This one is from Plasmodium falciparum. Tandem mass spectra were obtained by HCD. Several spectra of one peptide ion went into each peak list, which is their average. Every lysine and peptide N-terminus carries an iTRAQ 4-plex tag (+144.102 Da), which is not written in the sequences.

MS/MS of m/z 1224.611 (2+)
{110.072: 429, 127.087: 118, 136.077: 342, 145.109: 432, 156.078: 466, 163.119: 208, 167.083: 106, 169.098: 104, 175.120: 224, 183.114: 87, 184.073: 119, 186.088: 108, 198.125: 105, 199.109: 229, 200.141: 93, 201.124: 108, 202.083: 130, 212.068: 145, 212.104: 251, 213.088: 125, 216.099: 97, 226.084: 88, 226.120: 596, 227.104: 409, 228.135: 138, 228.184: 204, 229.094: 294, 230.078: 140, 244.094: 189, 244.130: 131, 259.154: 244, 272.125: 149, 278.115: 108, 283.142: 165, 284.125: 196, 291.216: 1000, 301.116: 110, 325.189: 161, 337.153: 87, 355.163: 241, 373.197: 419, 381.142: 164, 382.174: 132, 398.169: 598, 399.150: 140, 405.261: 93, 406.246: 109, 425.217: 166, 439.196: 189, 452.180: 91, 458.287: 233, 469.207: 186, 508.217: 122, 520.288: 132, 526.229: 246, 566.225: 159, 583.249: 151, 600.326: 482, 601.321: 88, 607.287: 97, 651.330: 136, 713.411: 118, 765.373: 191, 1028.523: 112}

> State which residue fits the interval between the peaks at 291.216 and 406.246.
The interval measures 115.030 and matches aspartate (D), residue mass 115.027.

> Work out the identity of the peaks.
[(291.216, "y1"), (600.326, "b4"), (145.109, "cleaved tag"), (373.197, "b2"), (259.154, "b1"), (458.287, "a3"), (765.373, "y5"), (651.330, "y4"), (520.288, "y3"), (713.411, "b5"), (1028.523, "b8"), (406.246, "y2"), (601.321, "b4 isotope")]

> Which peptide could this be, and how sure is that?
NNININSNLNSNNINMNDK, probability 99%

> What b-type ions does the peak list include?
b1, b2, b4, b5 and b8.